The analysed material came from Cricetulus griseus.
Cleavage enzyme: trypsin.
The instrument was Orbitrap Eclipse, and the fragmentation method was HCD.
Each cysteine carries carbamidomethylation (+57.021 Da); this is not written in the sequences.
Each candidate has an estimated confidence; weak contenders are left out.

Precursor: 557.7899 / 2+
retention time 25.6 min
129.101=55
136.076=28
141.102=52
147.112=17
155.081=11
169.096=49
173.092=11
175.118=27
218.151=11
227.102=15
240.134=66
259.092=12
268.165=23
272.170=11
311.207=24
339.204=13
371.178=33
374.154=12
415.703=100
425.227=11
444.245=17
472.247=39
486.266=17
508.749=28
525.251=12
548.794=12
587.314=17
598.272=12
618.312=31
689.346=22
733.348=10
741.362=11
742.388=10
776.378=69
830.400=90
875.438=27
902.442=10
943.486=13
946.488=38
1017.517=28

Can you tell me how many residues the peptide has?
Residue count: 12.

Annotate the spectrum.
y1 +K: 147.112
y2 +A: 218.151
y4 +PE: 444.245
y6 +SS: 618.312
y7 +A: 689.346
y8 +S: 776.378
y9 +V: 875.438
y10 +A: 946.488
y11 +A: 1017.517
b2 +PA: 169.096
b3 +A: 240.134
b4 +V: 339.204
y1-H2O: 129.101
a2: 141.102
a4: 311.207
p-H2O²⁺: 548.794
PE internal: 227.102

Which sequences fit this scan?
1. PAAVSASSPEAK (0.99)

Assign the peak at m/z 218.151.
The identity of the m/z 218.151 peak is y2: the last 2 residues (AK), charge 1+.